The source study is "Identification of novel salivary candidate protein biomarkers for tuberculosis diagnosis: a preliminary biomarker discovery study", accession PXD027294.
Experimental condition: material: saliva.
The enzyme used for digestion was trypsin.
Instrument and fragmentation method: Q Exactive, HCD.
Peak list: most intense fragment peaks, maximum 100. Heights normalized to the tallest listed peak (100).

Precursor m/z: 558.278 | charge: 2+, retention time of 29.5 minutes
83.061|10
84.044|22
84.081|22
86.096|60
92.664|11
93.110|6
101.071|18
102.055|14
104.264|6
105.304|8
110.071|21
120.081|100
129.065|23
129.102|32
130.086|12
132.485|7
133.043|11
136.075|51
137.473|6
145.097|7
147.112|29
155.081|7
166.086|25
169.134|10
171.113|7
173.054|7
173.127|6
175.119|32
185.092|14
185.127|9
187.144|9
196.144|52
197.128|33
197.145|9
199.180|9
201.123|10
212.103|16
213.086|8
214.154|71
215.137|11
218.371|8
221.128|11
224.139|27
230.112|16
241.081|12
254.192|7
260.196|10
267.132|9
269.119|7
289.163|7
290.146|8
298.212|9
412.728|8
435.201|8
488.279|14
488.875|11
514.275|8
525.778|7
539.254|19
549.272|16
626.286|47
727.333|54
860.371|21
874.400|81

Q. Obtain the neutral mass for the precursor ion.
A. M = (m/z − 1.00728) × 2 = 1114.541 Da.

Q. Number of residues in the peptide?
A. Peptide length = 9 residues.

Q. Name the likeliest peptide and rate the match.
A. QIFTSSYNR
Confidence in the match: 99%

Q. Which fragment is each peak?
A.
| m/z | ion |
|---|---|
| 84.044 | Q-17 immonium |
| 86.096 | L/I immonium |
| 101.071 | a1 |
| 120.081 | F immonium |
| 136.075 | Y immonium |
| 175.119 | y1 |
| 214.154 | a2 |
| 224.139 | b2-18 |
| 289.163 | y2 |
| 435.201 | y3-17 |
| 539.254 | y4 |
| 549.272 | prec-18(2+) |
| 626.286 | y5 |
| 727.333 | y6 |
| 874.400 | y7 |

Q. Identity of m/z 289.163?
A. m/z 289.163 is y2: the last 2 residues (NR), charge 1+.

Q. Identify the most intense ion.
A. That's F immonium at m/z 120.081, in other words the immonium ion of phenylalanine.